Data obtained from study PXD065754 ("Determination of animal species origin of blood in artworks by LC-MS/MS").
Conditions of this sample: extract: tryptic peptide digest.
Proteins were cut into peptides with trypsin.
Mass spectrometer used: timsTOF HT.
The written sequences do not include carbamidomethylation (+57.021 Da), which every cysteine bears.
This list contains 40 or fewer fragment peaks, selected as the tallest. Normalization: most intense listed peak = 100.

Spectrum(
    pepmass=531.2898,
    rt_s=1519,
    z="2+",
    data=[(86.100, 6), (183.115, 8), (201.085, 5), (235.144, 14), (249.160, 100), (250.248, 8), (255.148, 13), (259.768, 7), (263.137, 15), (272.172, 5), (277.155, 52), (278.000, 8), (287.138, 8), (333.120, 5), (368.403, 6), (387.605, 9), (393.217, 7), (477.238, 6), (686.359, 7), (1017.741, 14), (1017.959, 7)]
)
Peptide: IYVASQQPR
Confidence: very likely, 90%
Modified residues: none | Share of listed intensity explained: 68% | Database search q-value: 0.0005 | Species: Anser cygnoides | Observed mass: 1060.565 Da | Stretches of unproven order: I1-Y2, A4-Q7, P8-R9
Marked peaks:
235.144: YV-CO internal
249.160: a2
255.148: y2-NH3
263.137: YV internal
272.172: y2
277.155: b2
393.217: y7++
686.359: y6